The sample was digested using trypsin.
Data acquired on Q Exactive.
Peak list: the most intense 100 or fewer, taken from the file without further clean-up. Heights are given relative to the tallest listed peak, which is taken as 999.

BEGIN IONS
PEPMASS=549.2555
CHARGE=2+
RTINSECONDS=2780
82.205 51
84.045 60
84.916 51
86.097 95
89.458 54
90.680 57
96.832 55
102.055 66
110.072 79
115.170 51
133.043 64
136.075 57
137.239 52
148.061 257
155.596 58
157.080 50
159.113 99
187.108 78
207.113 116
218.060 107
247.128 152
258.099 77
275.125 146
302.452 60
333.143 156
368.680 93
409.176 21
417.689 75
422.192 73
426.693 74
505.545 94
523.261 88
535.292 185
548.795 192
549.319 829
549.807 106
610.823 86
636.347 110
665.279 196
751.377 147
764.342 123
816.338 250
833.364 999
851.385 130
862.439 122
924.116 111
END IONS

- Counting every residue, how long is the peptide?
  9 residues.

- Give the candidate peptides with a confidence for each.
    HHFENVSVE - 0.99

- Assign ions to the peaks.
  b7-H2O	833.364
y1	148.061
b5	665.279
b5^2	333.143
y2	247.128
b2	275.125
b7	851.385
b6	764.342
internal VS-CO	159.113
imm H	110.072
internal VS	187.108
b3	422.192
imm E	102.055
imm E-H2O	84.045

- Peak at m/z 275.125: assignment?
  m/z 275.125 = b2; the first 2 residues (HH), charge 1+.

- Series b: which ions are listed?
  b2, b3, b5, b6 and b7.